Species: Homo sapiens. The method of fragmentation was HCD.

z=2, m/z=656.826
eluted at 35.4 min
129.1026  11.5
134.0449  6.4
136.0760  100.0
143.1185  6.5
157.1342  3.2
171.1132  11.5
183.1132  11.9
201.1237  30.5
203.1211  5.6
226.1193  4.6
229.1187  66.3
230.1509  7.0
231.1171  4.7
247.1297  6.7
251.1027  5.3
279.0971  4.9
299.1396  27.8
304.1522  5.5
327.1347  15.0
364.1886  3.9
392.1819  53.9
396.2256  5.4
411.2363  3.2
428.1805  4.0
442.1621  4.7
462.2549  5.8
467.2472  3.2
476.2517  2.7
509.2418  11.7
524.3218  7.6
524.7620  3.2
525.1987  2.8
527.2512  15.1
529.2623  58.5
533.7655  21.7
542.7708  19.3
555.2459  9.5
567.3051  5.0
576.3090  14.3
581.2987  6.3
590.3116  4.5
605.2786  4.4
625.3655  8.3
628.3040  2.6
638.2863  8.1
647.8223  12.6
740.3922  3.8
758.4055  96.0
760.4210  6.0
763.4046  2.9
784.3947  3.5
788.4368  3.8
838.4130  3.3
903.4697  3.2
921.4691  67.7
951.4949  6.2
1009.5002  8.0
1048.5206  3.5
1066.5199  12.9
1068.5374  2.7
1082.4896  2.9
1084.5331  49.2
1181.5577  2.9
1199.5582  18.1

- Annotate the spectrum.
  y1 +D (134.04) | y2 +L (247.13) | y3 +G (304.15) | y5 +PQ (529.26) | y7 +TK (758.41) | y8 +Y (921.47) | y9 +Y (1084.53) | y9++ (542.77) | y10 +D (1199.56) | b2 +LD (229.12) | b3 +Y (392.18) | b4 +Y (555.25) | b6 +TK (784.39) | b8 +PQ (1009.50) | b9 +G (1066.52) | b9++ (533.77) | b10++ +L (590.31) | y7-H2O (740.39) | y10-H2O (1181.56) | b5-H2O (638.29) | b9-H2O (1048.52) | b9-H2O++ (524.76) | b10-H2O++ (581.30) | a2 (201.12) | a3 (364.19) | a4 (527.25) | prec-H2O++ (647.82) | int GL-CO (143.12) | int GL (171.11) | int PQ (226.12) | int TK (230.15) | int DY-CO (251.10) | int DY (279.10) | int YY-CO (299.14) | int YY (327.13) | int PQGL (396.23) | int KPQG (411.24) | int YYT (428.18) | int DYY (442.16) | imm Y (136.08)

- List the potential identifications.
  * LDYYTKPQGLD [0.99]

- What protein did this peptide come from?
  Ankyrin repeat and MYND domain-containing protein 2 (ANKMY2, Q8IV38), residues 141 to 151.

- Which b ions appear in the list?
  b2, b3, b4, b6, b8, b9 and b10.

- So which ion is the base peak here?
  For m/z 136.0760, the assignment is imm Y: the immonium ion of tyrosine.

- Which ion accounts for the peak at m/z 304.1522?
  The peak at m/z 304.1522 comes from y3, that is, the last 3 residues (GLD), charge 1+.